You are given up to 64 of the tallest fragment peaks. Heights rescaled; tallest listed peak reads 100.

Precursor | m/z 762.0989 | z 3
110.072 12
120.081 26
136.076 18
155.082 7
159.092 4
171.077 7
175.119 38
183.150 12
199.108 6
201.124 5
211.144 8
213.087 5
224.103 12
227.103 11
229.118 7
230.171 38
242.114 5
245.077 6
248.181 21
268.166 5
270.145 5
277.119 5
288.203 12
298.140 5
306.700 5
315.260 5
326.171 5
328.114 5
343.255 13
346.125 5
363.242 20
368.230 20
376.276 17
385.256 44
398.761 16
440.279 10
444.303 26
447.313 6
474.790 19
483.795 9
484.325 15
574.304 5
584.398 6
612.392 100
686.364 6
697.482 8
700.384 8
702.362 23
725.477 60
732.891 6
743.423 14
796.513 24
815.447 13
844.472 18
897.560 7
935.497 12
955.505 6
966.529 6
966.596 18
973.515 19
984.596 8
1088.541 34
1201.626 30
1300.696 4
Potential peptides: {"[TMT6plex]-LTPAIATSVIDETMQVPLR": "95%"}
Mods: a TMT 6/10/11-plex tag on the N-terminus; Monoisotopic mass: 2283.2711 Da; Bonds covered: 16 of 18; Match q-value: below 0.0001; Precursor neutral mass: 2283.275 Da
Peak assignments: 175.119 (y1); 183.150 (int PL-CO); 199.108 (int TP); 201.124 (int ID-CO); 211.144 (int PL); 229.118 (int ID); 230.171 (tag ion); 245.077 (int DE); 270.145 (int TPA); 288.203 (y2); 315.260 (a1); 328.114 (int DET-H2O); 343.255 (b1); 346.125 (int DET); 368.230 (y3-NH3); 385.256 (y3); 444.303 (b2); 484.325 (y4); 584.398 (a4); 612.392 (b4); 697.482 (a5); 725.477 (b5); 743.423 (y6); 796.513 (b6); 844.472 (y7); 897.560 (b7); 955.505 (y8-H2O); 973.515 (y8); 984.596 (b8); 1088.541 (y9); 1201.626 (y10); 1300.696 (y11)

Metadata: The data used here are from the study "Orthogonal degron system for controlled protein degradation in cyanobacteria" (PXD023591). The sample derives from Synechococcus elongatus PCC 7942 = FACHB-805. Recorded for this sample: strain: PCC 7942; method: TMT labelling, nanoLC-MS/MS Q Exactive HF-X, HCD DDA; mixed conditions: uninduced, 2 h induced, 4 h induced degron system (3 replicates each). Proteolysis was carried out with trypsin.